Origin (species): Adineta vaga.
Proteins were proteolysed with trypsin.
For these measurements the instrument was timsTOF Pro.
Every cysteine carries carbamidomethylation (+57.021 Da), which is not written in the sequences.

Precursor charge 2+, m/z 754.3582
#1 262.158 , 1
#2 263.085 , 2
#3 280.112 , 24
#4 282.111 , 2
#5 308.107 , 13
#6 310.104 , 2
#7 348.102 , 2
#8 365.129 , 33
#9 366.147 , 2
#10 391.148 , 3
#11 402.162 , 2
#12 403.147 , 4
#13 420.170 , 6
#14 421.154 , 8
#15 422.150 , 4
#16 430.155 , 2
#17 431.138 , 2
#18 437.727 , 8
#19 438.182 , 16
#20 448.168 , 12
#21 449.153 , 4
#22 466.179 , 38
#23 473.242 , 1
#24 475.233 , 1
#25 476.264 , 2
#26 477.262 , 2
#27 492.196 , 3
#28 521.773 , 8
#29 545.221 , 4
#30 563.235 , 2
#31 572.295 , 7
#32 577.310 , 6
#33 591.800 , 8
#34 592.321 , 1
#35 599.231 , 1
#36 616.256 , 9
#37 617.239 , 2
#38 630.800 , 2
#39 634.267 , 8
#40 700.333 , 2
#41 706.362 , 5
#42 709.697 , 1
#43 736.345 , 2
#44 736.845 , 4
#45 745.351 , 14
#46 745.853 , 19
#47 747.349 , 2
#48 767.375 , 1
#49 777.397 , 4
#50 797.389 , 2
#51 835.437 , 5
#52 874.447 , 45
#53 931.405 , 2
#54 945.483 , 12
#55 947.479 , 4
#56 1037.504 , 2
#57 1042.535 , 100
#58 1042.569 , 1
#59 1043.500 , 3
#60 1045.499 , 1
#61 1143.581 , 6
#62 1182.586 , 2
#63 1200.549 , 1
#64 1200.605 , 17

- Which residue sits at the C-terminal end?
  It is arginine (R).

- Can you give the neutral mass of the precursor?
  Using (m/z − 1.00728) × 2, the mass is 1506.702 Da.

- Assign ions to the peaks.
  706.36  y6
777.40  y7 +A
874.45  y8 +P
437.73  y8^2+
945.48  y9 +A
473.24  y9^2+
1042.54  y10 +P
521.77  y10^2+
1143.58  y11 +T
572.30  y11^2+
1200.61  y12 +G
308.11  b2 +CF
365.13  b3 +G
466.18  b4 +T
563.24  b5 +P
634.27  b6 +A
1182.59  y12-H2O
591.80  y12-H2O^2+
448.17  b4-H2O
545.22  b5-H2O
616.26  b6-H2O
280.11  a2
438.18  a4
745.35  prec-H2O^2+
745.85  prec-NH3^2+

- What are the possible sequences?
  1. CFGTPAPADTMIAR [99%]